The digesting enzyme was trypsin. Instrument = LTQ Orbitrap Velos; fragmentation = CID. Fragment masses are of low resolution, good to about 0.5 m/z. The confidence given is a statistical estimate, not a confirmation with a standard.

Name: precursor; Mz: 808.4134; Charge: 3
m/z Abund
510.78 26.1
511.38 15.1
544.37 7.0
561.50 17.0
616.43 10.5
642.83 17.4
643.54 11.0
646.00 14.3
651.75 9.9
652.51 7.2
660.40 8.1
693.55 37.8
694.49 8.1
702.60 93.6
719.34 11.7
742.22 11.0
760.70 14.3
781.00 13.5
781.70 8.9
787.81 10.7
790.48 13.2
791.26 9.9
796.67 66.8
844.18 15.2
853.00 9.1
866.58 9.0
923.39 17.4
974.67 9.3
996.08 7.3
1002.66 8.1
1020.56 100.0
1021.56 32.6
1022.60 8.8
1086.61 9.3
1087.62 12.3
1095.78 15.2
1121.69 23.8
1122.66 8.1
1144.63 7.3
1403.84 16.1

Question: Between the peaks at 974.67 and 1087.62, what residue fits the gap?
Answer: Subtraction gives 112.95, which matches the residue mass of leucine or isoleucine (L/I) (113.08).

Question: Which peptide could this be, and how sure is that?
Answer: VRSEIM(+15.99)ELLGSATPGFGTQAQSK
Confidence: 99%

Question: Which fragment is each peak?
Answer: 510.78 y10^2+; 561.50 y11^2+ or y5; 616.43 b11^2+; 642.83 b12-H2O^2+; 651.75 b12^2+; 693.55 b13-H2O^2+; 702.60 b13^2+; 719.34 y7; 742.22 b14-H2O^2+; 844.18 b16-H2O^2+; 853.00 b16^2+; 866.58 y8; 923.39 y9; 974.67 b8; 996.08 b19^2+; 1020.56 y10; 1021.56 y10 isotope; 1086.61 b21-H2O^2+; 1087.62 b9; 1095.78 b21^2+; 1121.69 y11; 1122.66 y11 isotope; 1144.63 b10; 1403.84 b13

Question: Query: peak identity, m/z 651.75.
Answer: You are looking at b12^2+ at m/z 651.75, which corresponds to the first 12 residues (VRSEIMELLGSA), charge 2+.

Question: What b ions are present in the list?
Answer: b8, b9, b10, b11, b12, b13, b16, b19 and b21.

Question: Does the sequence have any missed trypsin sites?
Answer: Missed sites: 1, after R2.

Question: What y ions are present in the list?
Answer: y7, y8, y9, y10 and y11.